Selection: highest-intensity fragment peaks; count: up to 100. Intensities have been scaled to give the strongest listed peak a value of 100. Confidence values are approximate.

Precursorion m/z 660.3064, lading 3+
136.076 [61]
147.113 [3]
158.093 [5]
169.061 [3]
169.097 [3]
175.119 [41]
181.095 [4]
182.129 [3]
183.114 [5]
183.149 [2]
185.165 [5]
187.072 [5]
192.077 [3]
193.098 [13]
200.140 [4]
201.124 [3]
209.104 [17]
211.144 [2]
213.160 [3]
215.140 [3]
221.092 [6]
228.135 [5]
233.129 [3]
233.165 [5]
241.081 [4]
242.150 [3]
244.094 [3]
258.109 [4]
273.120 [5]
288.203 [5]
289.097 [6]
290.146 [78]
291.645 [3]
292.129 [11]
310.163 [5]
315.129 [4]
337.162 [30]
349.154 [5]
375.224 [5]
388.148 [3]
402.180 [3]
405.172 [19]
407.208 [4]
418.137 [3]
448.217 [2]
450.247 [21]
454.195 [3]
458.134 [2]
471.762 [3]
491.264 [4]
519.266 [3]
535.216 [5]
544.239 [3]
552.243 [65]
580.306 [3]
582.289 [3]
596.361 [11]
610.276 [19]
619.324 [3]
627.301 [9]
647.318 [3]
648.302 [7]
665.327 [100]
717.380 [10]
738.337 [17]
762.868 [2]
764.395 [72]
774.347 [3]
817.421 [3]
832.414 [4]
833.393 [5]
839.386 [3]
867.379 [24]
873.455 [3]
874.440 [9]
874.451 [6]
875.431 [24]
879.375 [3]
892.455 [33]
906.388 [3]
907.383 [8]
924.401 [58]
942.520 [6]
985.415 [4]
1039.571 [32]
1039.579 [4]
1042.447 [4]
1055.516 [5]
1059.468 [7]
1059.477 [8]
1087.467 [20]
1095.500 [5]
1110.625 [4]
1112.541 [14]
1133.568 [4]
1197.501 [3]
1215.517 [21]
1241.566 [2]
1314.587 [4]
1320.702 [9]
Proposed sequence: AHQLC[Carbamidomethyl]QEGYQVLFDDR
Confidence in the match: near certain
Alternative assignments: none
Mods: carbamidomethylation on C5
Formula: C85H127N25O28S
Cleavages seen: 14 of 15
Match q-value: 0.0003
Protein: Serine/threonine-protein phosphatase (pp2Ac1, A0A8S8ZS45)
Protein's organism: Sordaria macrospora
Annotation: y1 = 175.119, y2 = 290.146, y3 = 405.172, y4 = 552.243, y5 = 665.327, y6 = 764.395, y7 = 892.455, y8 = 1055.516, y9 = 1112.541, b2 = 209.104, b3 = 337.162, b4 = 450.247, b5 = 610.276, b6 = 738.337, b7 = 867.379, b8 = 924.401, b9 = 1087.467, b9^2+ = 544.239, b10 = 1215.517, b11 = 1314.587, y1-NH3 = 158.093, y2-NH3 = 273.120, y3-NH3 = 388.148, y4-NH3 = 535.216, y5-H2O = 647.318, y5-NH3 = 648.302, y7-H2O = 874.440, y7-NH3 = 875.431, b8-H2O = 906.388, b8-NH3 = 907.383, b8-NH3^2+ = 454.195, a7 = 839.386, a9 = 1059.468, int(EG-H2O) = 169.061, int(VL-CO) = 185.165, int(EG) = 187.072, int(GY-CO) = 193.098, int(QV-CO) = 200.140, int(VL) = 213.160, int(GY) = 221.092, int(QV) = 228.135, int(QL) = 242.150, int(QE) = 258.109, int(C[Carbamidomethyl]Q) = 289.097, int(YQ) = 292.129, int(QEG) = 315.129, int(GYQ) = 349.154, int(QLC[Carbamidomethyl]) = 402.180, int(C[Carbamidomethyl]QE) = 418.137, int(GYQV) = 448.217, immonium Y = 136.076

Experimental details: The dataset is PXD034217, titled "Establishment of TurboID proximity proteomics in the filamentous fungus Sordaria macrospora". Sample from Sordaria macrospora. The digestion used trypsin. Measurements were performed with Q Exactive HF as the instrument. The software merged each recognised isotope cluster into one peak at charge 1.